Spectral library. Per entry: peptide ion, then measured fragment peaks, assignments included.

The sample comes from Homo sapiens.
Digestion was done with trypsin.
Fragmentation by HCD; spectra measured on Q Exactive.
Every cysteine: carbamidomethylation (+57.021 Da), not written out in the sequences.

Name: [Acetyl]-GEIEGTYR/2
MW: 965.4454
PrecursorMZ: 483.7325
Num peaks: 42
110.072 18
120.082 53
127.087 18
129.103 81
130.087 15
136.077 39 immonium Y
143.592 12
147.114 22
153.726 14
175.120 60 y1
188.770 12
189.035 14
207.114 20
211.988 11
226.158 14
227.281 14
229.085 23 b2
244.168 29
296.164 19
300.153 12
319.841 12
322.190 47
358.229 11
392.622 21
401.625 17
439.231 15 y3
451.812 14
459.297 37
496.252 75 y4
497.262 15
552.325 16
552.960 20
572.384 18
577.292 24
607.288 20 y5-H2O
625.299 100 y5
630.610 15
647.874 19
648.325 18
731.321 24
738.384 48 y6
807.621 14
Posterior probability: 99%

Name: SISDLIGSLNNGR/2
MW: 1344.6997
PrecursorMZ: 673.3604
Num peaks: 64
110.072 16
120.081 45
127.087 8
129.103 55
136.076 23
147.113 18
158.094 8 y1-NH3
159.093 7
171.114 8
173.093 13
173.130 52 a2
175.120 27 y1
187.109 10
199.073 8
199.108 9
199.182 14
200.140 11
201.089 7
201.125 27 b2
227.177 8
228.135 14
234.146 9
255.147 8
272.173 11
316.152 15 internal ISD
327.132 15
341.220 8
342.132 7
385.172 13 b4-H2O
403.183 24 b4
435.235 8
440.215 12
458.261 9
498.258 8 b5-H2O
516.266 10 b5
563.333 14
564.334 14
573.308 11 y5
643.368 12
655.339 17
656.333 8
660.338 16 y6
662.402 18
717.369 100 y7
775.489 7
776.481 17
777.454 9
793.384 11
830.451 68 y8
831.442 21
862.392 8
865.379 13
904.521 10
905.522 11
906.466 38
907.458 13
943.531 23 y9
964.436 8
1051.578 15
1052.596 12
1058.553 9 y10
1118.599 8
1145.601 45 y11
1146.581 16
Posterior probability: 99%